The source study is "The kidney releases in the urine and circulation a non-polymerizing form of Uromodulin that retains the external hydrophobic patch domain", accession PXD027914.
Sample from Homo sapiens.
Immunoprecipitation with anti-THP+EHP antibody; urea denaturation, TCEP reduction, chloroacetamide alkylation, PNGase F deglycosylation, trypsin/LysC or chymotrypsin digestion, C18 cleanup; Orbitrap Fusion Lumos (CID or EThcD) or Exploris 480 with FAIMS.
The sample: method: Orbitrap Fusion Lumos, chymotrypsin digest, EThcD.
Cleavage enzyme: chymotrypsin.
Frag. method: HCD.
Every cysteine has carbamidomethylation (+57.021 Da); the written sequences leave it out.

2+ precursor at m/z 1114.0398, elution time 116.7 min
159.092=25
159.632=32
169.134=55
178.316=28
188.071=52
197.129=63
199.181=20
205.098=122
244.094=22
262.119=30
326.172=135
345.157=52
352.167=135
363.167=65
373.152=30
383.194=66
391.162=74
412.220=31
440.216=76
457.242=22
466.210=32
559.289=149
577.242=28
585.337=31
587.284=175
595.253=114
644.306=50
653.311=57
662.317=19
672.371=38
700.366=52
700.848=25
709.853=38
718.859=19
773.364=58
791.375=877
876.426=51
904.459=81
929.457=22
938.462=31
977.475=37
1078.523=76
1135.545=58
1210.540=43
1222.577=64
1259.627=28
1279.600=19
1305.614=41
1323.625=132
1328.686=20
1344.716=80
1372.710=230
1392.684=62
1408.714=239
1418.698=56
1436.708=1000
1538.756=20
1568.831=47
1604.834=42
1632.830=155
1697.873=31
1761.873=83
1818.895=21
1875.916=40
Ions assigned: 205.098 (y(1) +W); 352.167 (y(2) +F); 466.210 (y(4) +GG); 595.253 (y(5) +E); 791.375 (y(7) +PV); 904.459 (y(8) +L); 585.337 (b(5)); 672.371 (b(6) +S); 876.426 (b(8) +GM[Oxidation]); 977.475 (b(9) +T); 1078.523 (b(10) +T); 1135.545 (b(11) +G); 1222.577 (b(12) +S); 1323.625 (b(13) +T); 662.317 (b(13)(2+)); 1436.708 (b(14) +L); 718.859 (b(14)(2+)); 1632.830 (b(16) +PV); 1761.873 (b(17) +E); 1818.895 (b(18) +G); 1875.916 (b(19) +G); 938.462 (b(19)(2+)); 577.242 (y(5)-18); 773.364 (y(7)-18); 1259.627 (b(13)-64); 1305.614 (b(13)-18); 653.311 (b(13)-18(2+)); 1372.710 (b(14)-64); 1418.698 (b(14)-18); 709.853 (b(14)-18(2+)); 1568.831 (b(16)-64); 1697.873 (b(17)-64); 929.457 (b(19)-18(2+)); 199.181 (a(2)); 1408.714 (a(14)); 1604.834 (a(16)); 169.134 (PV-28 internal); 197.129 (PV internal); 244.094 (EGG internal); 262.119 (GGF internal); 326.172 (PVE internal); 383.194 (PVEG internal); 391.162 (EGGF internal); 440.216 (PVEGG internal); 587.284 (PVEGGF internal); 159.092 (imm W)
What it could be:
1. LLSDRSGM[Oxidation]TTGSTLPVEGGFW, probability 0.99
Modifications: oxidation on M8
Error: +1.1 ppm
Cleavages seen: 14 of 20
Protein: L-xylulose reductase (DCXR, Q7Z4W1)
Taxon: Homo sapiens
Precursor neutral mass: 2226.065 Da